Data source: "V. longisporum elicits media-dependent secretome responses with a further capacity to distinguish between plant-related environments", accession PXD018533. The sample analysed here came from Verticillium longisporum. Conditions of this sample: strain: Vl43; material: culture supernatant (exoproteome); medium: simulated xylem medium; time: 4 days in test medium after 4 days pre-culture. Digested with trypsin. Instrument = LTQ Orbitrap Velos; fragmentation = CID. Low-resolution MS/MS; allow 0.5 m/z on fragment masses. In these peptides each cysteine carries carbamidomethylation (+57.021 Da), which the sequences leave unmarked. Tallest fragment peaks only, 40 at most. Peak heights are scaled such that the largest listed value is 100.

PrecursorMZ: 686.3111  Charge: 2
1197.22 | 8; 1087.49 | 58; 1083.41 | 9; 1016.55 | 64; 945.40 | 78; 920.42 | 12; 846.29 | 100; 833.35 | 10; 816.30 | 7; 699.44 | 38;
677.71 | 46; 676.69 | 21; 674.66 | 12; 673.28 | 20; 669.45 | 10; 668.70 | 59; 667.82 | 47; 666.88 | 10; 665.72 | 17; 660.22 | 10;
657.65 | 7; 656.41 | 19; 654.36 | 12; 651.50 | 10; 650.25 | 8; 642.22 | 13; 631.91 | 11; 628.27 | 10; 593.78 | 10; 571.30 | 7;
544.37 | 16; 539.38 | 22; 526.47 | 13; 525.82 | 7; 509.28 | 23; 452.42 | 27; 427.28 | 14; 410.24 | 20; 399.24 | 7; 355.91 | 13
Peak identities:
- y6, 846.29
- y7, 945.40
- y8, 1016.55
- y9, 1087.49
- precursor-H2O++, 677.71
- y5, 699.44
- y3, 452.42
- y4, 539.38
- b7, 673.28
- b5-NH3, 410.24
- b7-NH3, 656.41
- y9++, 544.37
- b5, 427.28
- b6, 526.47
- b9, 920.42
- b8, 833.35
- y10++, 593.78
- b10, 1083.41
- a5, 399.24
- b8-NH3, 816.30
Candidate sequences:
- ANVAAVM(+15.99)CSYNR, very high, 99%
Modified residues: oxidation on M7
Chemical formula: C55H90N18O19S2
Monoisotopic mass: 1370.6071 Da
Precursor mass error: +0.4 ppm
Explained intensity: 65%
Cleavages seen: 9 of 11
Measured neutral mass: 1370.608 Da
Order not shown by the fragments: A1-N2, N11-R12